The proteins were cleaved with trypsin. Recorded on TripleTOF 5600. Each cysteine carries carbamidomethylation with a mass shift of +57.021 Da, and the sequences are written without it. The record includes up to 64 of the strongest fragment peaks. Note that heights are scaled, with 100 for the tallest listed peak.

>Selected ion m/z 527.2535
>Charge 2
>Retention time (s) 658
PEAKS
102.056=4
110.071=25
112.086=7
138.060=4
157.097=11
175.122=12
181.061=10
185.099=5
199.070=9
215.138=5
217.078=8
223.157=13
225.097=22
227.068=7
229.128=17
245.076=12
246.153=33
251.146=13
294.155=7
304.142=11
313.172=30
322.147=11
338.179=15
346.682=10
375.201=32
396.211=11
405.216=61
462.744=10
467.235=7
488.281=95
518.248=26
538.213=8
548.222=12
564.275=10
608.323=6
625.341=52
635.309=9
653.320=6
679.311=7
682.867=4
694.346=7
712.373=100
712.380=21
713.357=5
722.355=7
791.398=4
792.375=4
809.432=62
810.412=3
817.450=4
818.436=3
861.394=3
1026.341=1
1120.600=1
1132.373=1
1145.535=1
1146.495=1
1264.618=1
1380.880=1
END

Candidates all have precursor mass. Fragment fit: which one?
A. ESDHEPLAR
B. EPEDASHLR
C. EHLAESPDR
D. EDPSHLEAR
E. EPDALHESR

Result: D, EDPSHLEAR.

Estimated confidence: 0.99
Matched peaks: 712.373 is y6; 488.281 is y4; 809.432 is y7; 405.216 is y7²⁺; 625.341 is y5; 246.153 is y2; 375.201 is y3; 313.172 is y5²⁺; 518.248 is prec-H2O²⁺; 110.071 is immonium H; 225.097 is int(SH); 229.128 is y2-NH3; 245.076 is b2; 175.122 is y1; 396.211 is y7-H2O²⁺; 564.275 is int(PSHLE); 635.309 is int(PSHLEA); 217.078 is a2; 227.068 is b2-H2O; 112.086 is immonium R-NH3; 679.311 is b6; 608.323 is y5-NH3; 102.056 is a1